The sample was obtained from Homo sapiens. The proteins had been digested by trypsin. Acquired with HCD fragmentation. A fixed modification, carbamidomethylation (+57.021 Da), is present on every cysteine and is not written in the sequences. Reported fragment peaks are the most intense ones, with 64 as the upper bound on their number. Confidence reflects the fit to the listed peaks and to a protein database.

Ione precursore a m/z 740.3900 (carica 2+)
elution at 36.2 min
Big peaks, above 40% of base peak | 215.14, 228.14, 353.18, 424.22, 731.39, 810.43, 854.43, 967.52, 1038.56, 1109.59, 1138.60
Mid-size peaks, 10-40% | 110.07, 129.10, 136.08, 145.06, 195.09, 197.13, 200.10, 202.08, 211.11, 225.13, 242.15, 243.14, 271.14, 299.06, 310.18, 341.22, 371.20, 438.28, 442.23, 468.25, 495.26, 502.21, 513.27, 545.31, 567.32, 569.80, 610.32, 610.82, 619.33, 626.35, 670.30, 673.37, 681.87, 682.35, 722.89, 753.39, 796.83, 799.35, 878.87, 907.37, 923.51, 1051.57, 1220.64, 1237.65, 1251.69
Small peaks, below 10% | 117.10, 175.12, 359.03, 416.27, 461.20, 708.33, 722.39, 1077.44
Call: ELQAALTADEKYK [fairly confident, 90%]
Mods: none; Formula: C65H106N16O23; Monoisotopic mass: 1478.7617 Da; Precursor error: +2.5 ppm; Matched intensity: 61%; Bond coverage: 9 of 12; Neutral mass: 1478.765 Da
Matched peaks:
* 967.52 = y8
* 854.43 = y7
* 1109.59 = y10
* 1038.56 = y9
* 353.18 = b3-H2O
* 424.22 = b4-H2O
* 731.39 = precursor-H2O^2
* 215.14 = a2
* 610.82 = y11-NH3^2
* 626.35 = b6
* 753.39 = y6
* 610.32 = y11-H2O^2
* 371.20 = b3
* 136.08 = Imm-Y
* 495.26 = b5-H2O
* 567.32 = y4
* 225.13 = b2-H2O
* 442.23 = b4
* 242.15 = int(LQ)
* 438.28 = y3
* 1237.65 = y11
* 129.10 = y1-H2O
* 513.27 = b5
* 619.33 = y11^2
* 310.18 = y2
* 1220.64 = y11-NH3
* 200.10 = int(QA)
* 243.14 = b2
* 271.14 = int(QAA)